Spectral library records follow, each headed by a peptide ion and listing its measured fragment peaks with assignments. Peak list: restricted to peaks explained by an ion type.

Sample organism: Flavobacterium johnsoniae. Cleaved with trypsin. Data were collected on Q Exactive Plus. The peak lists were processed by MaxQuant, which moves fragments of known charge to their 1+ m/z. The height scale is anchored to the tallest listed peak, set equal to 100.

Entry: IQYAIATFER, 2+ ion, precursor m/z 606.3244
84.0447 10 imm. E-H2O
86.0968 100 imm. L/I
101.0713 5 imm. Q
102.0552 4 imm. E
120.0807 19 imm. F
136.0754 73 imm. Y
158.0920 3 y1-NH3
175.1188 18 y1
214.1543 4 a2
225.1226 13 b2-NH3
235.1080 5 int(YA)
242.1492 31 b2
292.1285 44 int(QY)
405.2127 7 b3
552.2746 5 y4
623.3126 24 y5
736.3976 19 y6
807.4322 29 y7
970.4965 92 y8
1080.5424 9 y9-H2O
1081.5206 6 y9-NH3
How sure: near certain

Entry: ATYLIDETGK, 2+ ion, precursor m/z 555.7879
84.0813 5 imm. K-NH3
86.0969 37 imm. L/I
129.1022 6 y1-H2O
130.0864 3 y1-NH3
136.0756 100 imm. Y
145.0970 30 a2
147.1125 9 y1
155.0812 3 b2-H2O
159.0762 4 int(TG)
173.0919 23 b2
204.1342 10 y2
229.1180 2 int(ID)
237.1230 12 int(TY-CO)
249.1594 24 int(YL-CO)
265.1181 6 int(TY)
277.1534 11 int(YL)
305.1814 18 y3
318.1442 38 b3-H2O
336.1534 10 b3
346.1239 2 int(DET)
358.1601 3 int(IDE)
416.2133 6 y4-H2O
421.2462 2 a4
434.2234 12 y4
449.2366 3 b4
531.2390 2 y5-H2O
549.2518 43 y5
662.3347 92 y6
775.4189 62 y7
938.4807 39 y8
How sure: near certain

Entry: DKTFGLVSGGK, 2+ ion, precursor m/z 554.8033
84.0814 10 imm. K-NH3
86.0970 17 imm. L/I
120.0810 76 imm. F
127.0502 3 int(SG-H2O)
129.1024 26 y1-H2O
130.0862 2 y1-NH3
145.0607 1 int(SG)
147.1127 4 y1
204.1340 3 y2
226.1187 12 b2-H2O
227.1031 2 b2-NH3
244.1291 12 b2
249.1233 51 int(TF)
261.1566 3 y3
327.1664 2 b3-H2O
345.1772 5 b3
348.1880 11 y4
447.2576 5 y5
617.3605 13 y7
764.4301 20 y8
831.4308 100 b8-NH3
847.4664 4 y9-H2O
865.4804 27 y9
993.5713 3 y10
How sure: near certain

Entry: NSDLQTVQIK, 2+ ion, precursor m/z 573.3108
84.0448 8 imm. Q-NH3
84.0812 41 imm. K-NH3
86.0968 100 imm. L/I
87.0557 16 a1
88.0397 12 imm. D
101.0712 14 imm. Q
129.1022 59 y1-H2O
130.0860 15 y1-NH3
147.1125 31 y1
174.0874 15 a2
202.0818 23 b2
260.1958 8 y2
317.1089 9 b3
588.3698 16 y5
699.4083 10 y6-NH3
716.4227 9 y6
944.5324 21 y8
How sure: near certain

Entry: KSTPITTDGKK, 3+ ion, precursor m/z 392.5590
84.0813 71 imm. K-NH3
86.0969 100 imm. L/I
101.1080 3 a1
129.1022 61 y1-H2O
130.0864 8 y1-NH3
147.1127 16 y1
161.0924 3 int(ST-CO)
175.1075 3 int(TT-CO)
183.1495 8 int(PI-CO)
186.1239 16 int(GK)
189.0868 5 int(ST)
198.1232 3 b2-H2O
199.1072 3 b2-NH3
203.1025 4 int(TT)
207.6217 4 b4^2
211.1442 4 int(PI)
301.1523 4 int(DGK)
314.6844 4 b6^2
317.1824 22 b3
325.1779 6 y6^2
332.2278 32 y3
396.2227 11 b4-H2O
414.2348 46 b4
429.2451 4 y4-H2O
447.2569 30 y4
499.3209 11 a5
509.3087 8 b5-H2O
510.2987 6 b5-NH3
527.3212 18 b5
530.2912 4 y5-H2O
548.3034 73 y5
631.3326 3 y6-H2O
649.3508 88 y6
762.4227 5 y7
859.4874 9 y8
How sure: near certain